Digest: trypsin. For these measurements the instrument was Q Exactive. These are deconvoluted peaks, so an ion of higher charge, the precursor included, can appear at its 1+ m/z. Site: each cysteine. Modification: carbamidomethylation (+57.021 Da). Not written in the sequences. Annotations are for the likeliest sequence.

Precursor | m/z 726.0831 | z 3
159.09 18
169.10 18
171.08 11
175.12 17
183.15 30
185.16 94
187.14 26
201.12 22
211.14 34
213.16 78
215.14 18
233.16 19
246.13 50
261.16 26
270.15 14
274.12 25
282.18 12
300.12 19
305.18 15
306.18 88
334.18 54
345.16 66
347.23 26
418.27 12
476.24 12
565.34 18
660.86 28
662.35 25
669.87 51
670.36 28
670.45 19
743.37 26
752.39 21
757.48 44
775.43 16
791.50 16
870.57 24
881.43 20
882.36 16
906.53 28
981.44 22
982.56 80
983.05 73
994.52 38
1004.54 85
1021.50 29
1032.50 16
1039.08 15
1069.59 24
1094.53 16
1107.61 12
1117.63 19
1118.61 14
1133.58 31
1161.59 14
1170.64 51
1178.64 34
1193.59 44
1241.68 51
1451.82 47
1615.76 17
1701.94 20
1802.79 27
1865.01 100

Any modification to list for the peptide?
No modifications to list.

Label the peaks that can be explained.
347.23 -> y3 +TVK | 670.45 -> y6 +PLL | 757.48 -> y7 +S | 870.57 -> y8 +I | 1701.94 -> y15 | 1865.01 -> y16 +Y | 982.56 -> y17^2+ +V | 1039.08 -> y18^2+ +L | 213.16 -> b2 +VL | 1193.59 -> b10 | 185.16 -> a2

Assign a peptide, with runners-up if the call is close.
VLVYDRFGQDIISPLLTVK
ID confidence: secure, 99%

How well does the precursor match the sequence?
Theoretical m/z 726.0841; mass error -1.3 ppm.

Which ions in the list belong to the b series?
b2 and b10.

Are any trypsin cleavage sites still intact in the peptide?
The peptide has 1, after R6.